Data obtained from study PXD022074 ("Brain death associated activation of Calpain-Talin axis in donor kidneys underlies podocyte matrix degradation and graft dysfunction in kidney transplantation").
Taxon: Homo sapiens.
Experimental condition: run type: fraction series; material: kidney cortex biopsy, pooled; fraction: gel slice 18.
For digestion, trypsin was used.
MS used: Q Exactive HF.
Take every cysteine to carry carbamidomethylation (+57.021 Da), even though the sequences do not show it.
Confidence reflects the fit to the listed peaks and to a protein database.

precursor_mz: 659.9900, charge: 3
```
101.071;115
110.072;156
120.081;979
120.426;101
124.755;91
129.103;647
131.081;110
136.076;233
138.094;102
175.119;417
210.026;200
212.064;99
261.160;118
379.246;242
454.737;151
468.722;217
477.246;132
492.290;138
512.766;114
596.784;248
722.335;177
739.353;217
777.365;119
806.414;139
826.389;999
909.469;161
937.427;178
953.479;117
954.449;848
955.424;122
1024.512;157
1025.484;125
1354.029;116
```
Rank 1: KLHPTDNFAQSSCFGLR
Confidence: confident, 99%
Modifications: only the fixed ones
Formula: C86H132N26O26S
Monoisotopic mass: 1976.9527 Da
Precursor error: -2.3 ppm
Explained intensity: 68%
Bonds covered: 8 of 16
Residues whose order the peaks leave open: K1-H3, P4-N7, S12-C13, F14-L16
Peak annotations: 101.071 imm(Q) | 110.072 imm(H) | 120.081 imm(F) | 175.119 y1 | 379.246 b3 | 468.722 y8-H2O++ | 477.246 b8++ | 492.290 y4 | 512.766 b9++ | 722.335 y6-NH3 | 739.353 y6 | 806.414 b7 | 826.389 y7 | 937.427 y8-NH3 | 953.479 b8 | 954.449 y8 | 1024.512 b9 | 1025.484 y9